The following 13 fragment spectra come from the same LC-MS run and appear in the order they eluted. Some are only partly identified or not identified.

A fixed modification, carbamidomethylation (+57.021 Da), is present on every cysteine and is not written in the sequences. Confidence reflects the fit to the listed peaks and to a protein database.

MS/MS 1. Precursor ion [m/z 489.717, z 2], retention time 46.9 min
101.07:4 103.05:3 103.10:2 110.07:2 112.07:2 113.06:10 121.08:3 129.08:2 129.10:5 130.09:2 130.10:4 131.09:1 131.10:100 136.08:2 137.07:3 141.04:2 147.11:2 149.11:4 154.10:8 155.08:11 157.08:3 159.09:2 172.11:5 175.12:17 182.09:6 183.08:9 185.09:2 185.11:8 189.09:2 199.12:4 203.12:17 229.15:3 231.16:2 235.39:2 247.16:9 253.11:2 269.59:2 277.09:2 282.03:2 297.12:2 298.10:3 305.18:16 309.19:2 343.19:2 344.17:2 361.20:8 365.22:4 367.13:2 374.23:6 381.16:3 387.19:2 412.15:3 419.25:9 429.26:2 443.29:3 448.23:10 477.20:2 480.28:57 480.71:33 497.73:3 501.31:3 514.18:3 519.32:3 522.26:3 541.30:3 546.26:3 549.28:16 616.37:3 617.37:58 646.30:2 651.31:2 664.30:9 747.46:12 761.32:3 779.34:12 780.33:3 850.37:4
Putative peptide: QADDTSWR
Posterior probability: 0.99
Modifications: none | Elemental formula: C40H59N13O16 | Cleavages seen: 7 of 7 | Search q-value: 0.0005 | Specificity: one end was not made by the enzyme | Stretches of unproven order: none
Assigned peaks: 101.07 is a(1), 159.09 is imm(W), 172.11 is a(2), 175.12 is y(1), 182.09 is b(2)-H2O, 183.08 is b(2)-NH3, 297.12 is b(3)-H2O, 298.10 is b(3)-NH3, 344.17 is y(2)-NH3, 361.20 is y(2), 381.16 is y(6)-H2O++, 412.15 is b(4)-H2O, 448.23 is y(3), 480.71 is precursor-H2O++, 514.18 is b(5)-NH3, 549.28 is y(4), 646.30 is y(5)-H2O, 664.30 is y(5), 761.32 is y(6)-H2O, 779.34 is y(6), 850.37 is y(7)

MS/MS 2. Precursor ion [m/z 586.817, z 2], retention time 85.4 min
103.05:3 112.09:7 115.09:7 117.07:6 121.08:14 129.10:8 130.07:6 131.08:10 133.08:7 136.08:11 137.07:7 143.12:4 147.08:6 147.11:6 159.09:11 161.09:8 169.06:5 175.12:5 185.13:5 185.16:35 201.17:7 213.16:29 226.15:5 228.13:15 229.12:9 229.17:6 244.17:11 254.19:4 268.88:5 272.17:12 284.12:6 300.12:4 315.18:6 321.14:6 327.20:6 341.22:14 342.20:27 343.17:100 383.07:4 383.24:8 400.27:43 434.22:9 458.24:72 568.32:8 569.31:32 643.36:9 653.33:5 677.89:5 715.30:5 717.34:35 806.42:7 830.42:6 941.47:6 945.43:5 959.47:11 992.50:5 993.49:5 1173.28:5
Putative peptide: IVEIPADASEK as its M+1 isotope
Posterior probability: 0.99
Modifications: none | Elemental formula: C51H86N12O19 | Cleavages seen: 5 of 10 | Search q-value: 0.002 | Stretches of unproven order: I1-V2, P5-D7, A8-E10
Assigned peaks: 129.10 is y(1)-H2O, 147.11 is y(1), 185.16 is a(2), 213.16 is b(2), 284.12 is PAD internal, 342.20 is b(3), 434.22 is y(4), 717.34 is y(7), 830.42 is y(8), 959.47 is y(9)

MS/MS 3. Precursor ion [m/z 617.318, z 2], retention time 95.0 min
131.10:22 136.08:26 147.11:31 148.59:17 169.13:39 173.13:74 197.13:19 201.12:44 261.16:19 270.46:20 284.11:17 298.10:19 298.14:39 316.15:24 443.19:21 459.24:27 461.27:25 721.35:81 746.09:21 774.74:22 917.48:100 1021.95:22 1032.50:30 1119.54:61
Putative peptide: ISDPVMETVNK as its M+1 isotope
Posterior probability: 0.99
Modifications: none | Elemental formula: C52H89N13O19S | Cleavages seen: 7 of 10 | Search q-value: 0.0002 | Stretches of unproven order: P4-V5, M6-E7, T8-V9
Assigned peaks: 147.11 is y(1), 169.13 is PV-CO internal, 173.13 is a(2), 197.13 is PV internal, 201.12 is b(2), 261.16 is y(2), 298.14 is b(3)-H2O, 316.15 is b(3), 443.19 is DPVM internal, 459.24 is y(8)++, 461.27 is y(4), 721.35 is y(6), 917.48 is y(8), 1032.50 is y(9), 1119.54 is y(10)

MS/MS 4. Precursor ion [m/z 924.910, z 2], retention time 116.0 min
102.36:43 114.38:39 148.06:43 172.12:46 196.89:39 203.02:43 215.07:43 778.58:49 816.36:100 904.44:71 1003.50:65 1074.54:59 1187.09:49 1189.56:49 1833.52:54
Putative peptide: ESPSEEDAVDAEEAELK as its M+1 isotope
Posterior probability: 0.90
Modifications: none | Elemental formula: C75H118N18O36 | Cleavages seen: 5 of 16 | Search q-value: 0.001 | Stretches of unproven order: E1-S2, P3-E6, D10-K17
Assigned peaks: 816.36 is y(15)++, 904.44 is y(8), 1003.50 is y(9), 1074.54 is y(10), 1189.56 is y(11)

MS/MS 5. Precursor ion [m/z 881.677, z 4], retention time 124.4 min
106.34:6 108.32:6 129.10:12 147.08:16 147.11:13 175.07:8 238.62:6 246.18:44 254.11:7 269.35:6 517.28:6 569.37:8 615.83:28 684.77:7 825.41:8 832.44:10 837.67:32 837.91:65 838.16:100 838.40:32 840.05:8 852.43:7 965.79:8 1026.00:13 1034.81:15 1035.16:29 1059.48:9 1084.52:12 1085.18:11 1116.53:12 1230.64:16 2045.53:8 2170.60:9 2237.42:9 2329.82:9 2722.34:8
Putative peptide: SSPPMQAVVESDDKSTTLDSSEPTTVVKDEDVK as its M+2 isotope
Posterior probability: 0.60
Assigned peaks: 129.10 is y(1)-H2O, 147.08 is a(2), 147.11 is y(1), 175.07 is b(2), 246.18 is y(2), 254.11 is b(3)-H2O, 615.83 is y(11)++, 832.44 is y(7), 1026.00 is y(19)++, 1116.53 is y(31)+++, 1230.64 is y(11)

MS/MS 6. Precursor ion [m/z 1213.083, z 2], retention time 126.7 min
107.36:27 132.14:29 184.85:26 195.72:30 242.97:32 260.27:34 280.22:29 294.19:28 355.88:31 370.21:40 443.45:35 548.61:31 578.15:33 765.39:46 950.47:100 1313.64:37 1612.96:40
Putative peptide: VAAQVDDGPCVTYVGQGGAGNYVK
Posterior probability: 0.60
Assigned peaks: 370.21 is b(4), 765.39 is y(8), 950.47 is y(10), 1313.64 is y(13)

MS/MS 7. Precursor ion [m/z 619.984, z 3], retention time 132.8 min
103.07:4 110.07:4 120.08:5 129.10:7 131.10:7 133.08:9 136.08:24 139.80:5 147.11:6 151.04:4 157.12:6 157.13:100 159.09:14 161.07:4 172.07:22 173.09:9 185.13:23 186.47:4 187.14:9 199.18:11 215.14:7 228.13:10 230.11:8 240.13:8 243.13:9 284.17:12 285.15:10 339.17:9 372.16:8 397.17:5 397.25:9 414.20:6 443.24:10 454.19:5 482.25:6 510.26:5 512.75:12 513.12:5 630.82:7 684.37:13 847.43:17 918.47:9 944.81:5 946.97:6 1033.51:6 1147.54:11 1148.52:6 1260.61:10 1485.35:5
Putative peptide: AIGNLELNDAYSEALHK
Posterior probability: 0.99
Modifications: none | Elemental formula: C81H128N22O28 | Cleavages seen: 10 of 16 | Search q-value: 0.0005 | Specificity: one end was not made by the enzyme | Stretches of unproven order: A1-I2, G3-E6, S12-A14
Assigned peaks: 110.07 is imm(H), 129.10 is y(1)-H2O, 136.08 is imm(Y), 147.11 is y(1), 157.13 is a(2), 172.07 is GN internal, 185.13 is b(2), 215.14 is LE-CO internal, 228.13 is NL internal, 243.13 is LE internal, 284.17 is y(2), 285.15 is IGN internal, 339.17 is b(4)-NH3, 397.25 is y(3), 414.20 is GNLE internal, 630.82 is y(11)++, 684.37 is y(6), 847.43 is y(7), 918.47 is y(8), 1033.51 is y(9), 1147.54 is y(10), 1260.61 is y(11)

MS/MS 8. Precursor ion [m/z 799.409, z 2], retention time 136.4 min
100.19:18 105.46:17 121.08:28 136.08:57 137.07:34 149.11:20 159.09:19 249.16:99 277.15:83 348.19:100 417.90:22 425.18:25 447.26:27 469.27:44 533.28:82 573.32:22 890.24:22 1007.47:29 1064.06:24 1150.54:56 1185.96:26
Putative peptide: IYAVFDNQLPAAM[+15.9949]K as its M+1 isotope
Posterior probability: 0.80
Assigned peaks: 136.08 is imm(Y), 249.16 is a(2), 277.15 is b(2), 348.19 is b(3), 447.26 is b(4), 469.27 is y(5)-CH4SO, 533.28 is y(5), 1150.54 is y(10)

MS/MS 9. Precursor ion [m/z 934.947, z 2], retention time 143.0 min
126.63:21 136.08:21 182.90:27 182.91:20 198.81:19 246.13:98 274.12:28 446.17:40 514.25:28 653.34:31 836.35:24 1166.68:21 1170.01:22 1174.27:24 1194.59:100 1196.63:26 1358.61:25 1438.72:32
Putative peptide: CLGDLDPNSGSVTELYK as its M+1 isotope
Posterior probability: 0.90
Modifications: only the fixed ones | Elemental formula: C79H126N20O30S | Cleavages seen: 4 of 16 | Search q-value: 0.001 | Stretches of unproven order: C1-L2, G3-D4, L5-D6, P7-V12, T13-K17
Assigned peaks: 136.08 is imm(Y), 246.13 is a(2), 274.12 is b(2), 446.17 is b(4), 653.34 is y(5), 1194.59 is y(11)

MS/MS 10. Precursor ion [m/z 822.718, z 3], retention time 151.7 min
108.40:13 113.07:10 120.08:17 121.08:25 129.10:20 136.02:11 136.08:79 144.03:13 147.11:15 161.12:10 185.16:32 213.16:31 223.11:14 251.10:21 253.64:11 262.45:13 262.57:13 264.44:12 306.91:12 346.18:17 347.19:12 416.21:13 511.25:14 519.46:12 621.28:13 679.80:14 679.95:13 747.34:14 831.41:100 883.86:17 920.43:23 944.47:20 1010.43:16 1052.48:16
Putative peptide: YSLFDPCKEM[+15.9949]AYIPLDEETK as its M+1 isotope
Posterior probability: 0.90
Modifications: oxidation on M10 | Elemental formula: C110H165N23O37S2 | Cleavages seen: 7 of 19 | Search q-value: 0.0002 | Stretches of unproven order: Y1-S2, L3-F4, P6-A11, Y12-I13, P14-L15, D16-T19
Assigned peaks: 120.08 is imm(F), 129.10 is y(1)-H2O, 136.08 is imm(Y), 147.11 is y(1), 223.11 is a(2), 251.10 is b(2), 346.18 is b(3)-H2O, 416.21 is y(7)++, 511.25 is b(4), 621.28 is y(5), 679.80 is b(11)++, 831.41 is y(7), 920.43 is y(15)++

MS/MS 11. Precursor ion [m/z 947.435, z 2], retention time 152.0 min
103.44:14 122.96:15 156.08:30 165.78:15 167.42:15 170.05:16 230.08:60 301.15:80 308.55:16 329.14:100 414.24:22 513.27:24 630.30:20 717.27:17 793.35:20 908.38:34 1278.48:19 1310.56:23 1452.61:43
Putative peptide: GGDVIAADSSLDYAANFAH
Posterior probability: 0.90
Modifications: none | Elemental formula: C82H120N22O30 | Cleavages seen: 8 of 18 | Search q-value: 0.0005 | Specificity: one end was not made by the enzyme | Stretches of unproven order: G1-D3, I5-A6, D8-L11, A14-A18
Assigned peaks: 156.08 is y(1), 230.08 is b(3), 301.15 is a(4), 329.14 is b(4), 513.27 is b(6), 630.30 is y(6), 793.35 is y(7), 908.38 is y(8), 1310.56 is y(12)

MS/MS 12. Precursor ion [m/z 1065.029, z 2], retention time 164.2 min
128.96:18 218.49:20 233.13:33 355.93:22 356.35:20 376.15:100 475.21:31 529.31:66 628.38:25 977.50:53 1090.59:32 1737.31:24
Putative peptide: SAPYDVYNQLSFDVPVGTR as its M+1 isotope
Posterior probability: 0.60
Assigned peaks: 376.15 is PYD internal, 529.31 is y(5), 628.38 is y(6), 977.50 is y(9), 1090.59 is y(10)

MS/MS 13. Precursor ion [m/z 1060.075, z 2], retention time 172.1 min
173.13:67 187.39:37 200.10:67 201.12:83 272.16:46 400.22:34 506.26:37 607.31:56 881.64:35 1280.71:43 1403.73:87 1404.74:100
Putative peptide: SIAQITTPDGSTILITPFDK as its M+1 isotope
Posterior probability: 0.90
Modifications: none | Elemental formula: C95H156N22O32 | Cleavages seen: 6 of 19 | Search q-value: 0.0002 | Stretches of unproven order: S1-I2, I5-T7, P8-I15, P17-K20
Assigned peaks: 173.13 is a(2), 200.10 is AQ internal, 201.12 is b(2), 272.16 is b(3), 400.22 is b(4), 506.26 is y(4), 607.31 is y(5), 1403.73 is y(13), 1404.74 is y(13) iso1

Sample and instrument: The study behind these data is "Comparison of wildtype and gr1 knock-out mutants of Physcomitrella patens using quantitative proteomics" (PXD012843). Species sampled: Physcomitrium patens. The sample: material: protonema; treatment: high light; time: 1 h; mixed genotypes: wild type background (plastid roGFP2 sensor line) and gr1 knockout. The peptides result from digestion with trypsin. Instrument: Q Exactive; fragmentation: HCD.